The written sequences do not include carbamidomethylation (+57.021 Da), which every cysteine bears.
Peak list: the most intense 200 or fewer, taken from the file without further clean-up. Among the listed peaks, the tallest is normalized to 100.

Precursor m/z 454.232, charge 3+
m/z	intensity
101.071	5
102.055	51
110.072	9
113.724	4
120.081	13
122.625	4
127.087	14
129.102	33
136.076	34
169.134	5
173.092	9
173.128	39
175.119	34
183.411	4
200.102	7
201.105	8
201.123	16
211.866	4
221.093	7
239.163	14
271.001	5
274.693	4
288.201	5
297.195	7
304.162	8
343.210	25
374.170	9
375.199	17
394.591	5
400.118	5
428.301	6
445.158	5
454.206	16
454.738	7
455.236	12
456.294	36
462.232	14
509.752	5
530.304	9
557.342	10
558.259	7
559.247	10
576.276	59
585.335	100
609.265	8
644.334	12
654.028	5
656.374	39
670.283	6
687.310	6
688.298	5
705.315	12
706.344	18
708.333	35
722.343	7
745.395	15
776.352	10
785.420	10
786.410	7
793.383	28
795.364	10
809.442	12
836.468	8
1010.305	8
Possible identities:
1. RSVLEAENSAER (confidence 99%)
Modified residues: none
Calculated monoisotopic mass: 1359.6743 Da
Matched intensity: 48%
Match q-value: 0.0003
From protein: Small ribosomal subunit protein bS1 (rpsA, Q9HZ71)
Residues: 171-182
Protein's organism: Pseudomonas aeruginosa
Measured neutral mass: 1359.674 Da
Peak assignments: 102.055: imm. E, 175.119: y1, 304.162: y2, 343.210: b3, 375.199: y3, 428.301: a4, 456.294: b4, 462.232: y4, 557.342: a5, 558.259: y5-H2O, 559.247: y5-NH3, 576.276: y5, 585.335: b5, 656.374: b6, 687.310: y6-H2O, 688.298: y6-NH3, 705.315: y6, 776.352: y7, 785.420: b7

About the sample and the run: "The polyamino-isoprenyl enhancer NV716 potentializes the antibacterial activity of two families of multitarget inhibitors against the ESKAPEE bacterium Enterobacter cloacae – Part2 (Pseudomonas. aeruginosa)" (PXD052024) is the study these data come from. The analysed material came from Pseudomonas aeruginosa BWHPSA046. Target proteins of the cyclophostin/cyclipostin analog inhibitor probe CyC32yne were captured from a total lysate of Pseudomonas aeruginosa PAO1 by click-chemistry activity-based protein profiling. Probe-treated lysate was compared with a DMSO control lysate by label-free proteomics. Proteolytic enzyme: trypsin. Spectra were acquired on Q Exactive Plus. Where isotope peaks gave a fragment's charge, it was converted to its singly charged m/z.